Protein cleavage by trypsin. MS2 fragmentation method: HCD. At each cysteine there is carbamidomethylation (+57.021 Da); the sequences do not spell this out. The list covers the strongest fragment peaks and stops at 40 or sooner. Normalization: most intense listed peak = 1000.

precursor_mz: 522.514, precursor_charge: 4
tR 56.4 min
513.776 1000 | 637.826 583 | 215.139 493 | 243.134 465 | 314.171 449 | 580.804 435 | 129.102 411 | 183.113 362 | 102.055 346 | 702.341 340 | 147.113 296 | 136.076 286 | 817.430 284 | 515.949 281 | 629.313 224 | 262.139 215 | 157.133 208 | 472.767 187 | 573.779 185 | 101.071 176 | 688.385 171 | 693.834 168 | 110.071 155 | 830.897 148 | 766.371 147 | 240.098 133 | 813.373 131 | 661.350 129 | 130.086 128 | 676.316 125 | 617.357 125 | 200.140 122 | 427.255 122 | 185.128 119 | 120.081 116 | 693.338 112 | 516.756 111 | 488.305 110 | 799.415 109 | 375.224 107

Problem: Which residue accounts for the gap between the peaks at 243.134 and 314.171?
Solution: gap=71.037; residue=alanine (A); residue mass=71.037

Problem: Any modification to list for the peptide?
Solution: The answer is no.

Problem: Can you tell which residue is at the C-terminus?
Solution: Lysine, K.

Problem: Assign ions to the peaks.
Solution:
101.07 imm Q
102.06 imm E
129.10 y1-H2O
130.09 y1-NH3
147.11 y1
157.13 internal AL-CO
185.13 internal AL
215.14 a2
243.13 b2
314.17 b3
427.26 b4
472.77 y7(2+)
580.80 y9(2+)
629.31 y10-NH3(2+)
637.83 y10(2+)
693.34 y11-H2O(2+)
693.83 y11-NH3(2+)
702.34 y11(2+)
766.37 y12(2+)
830.90 y13(2+)

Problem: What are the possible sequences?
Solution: {"IEALEQENSELERENRK": "99%"}

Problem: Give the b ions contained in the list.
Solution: b2, b3 and b4.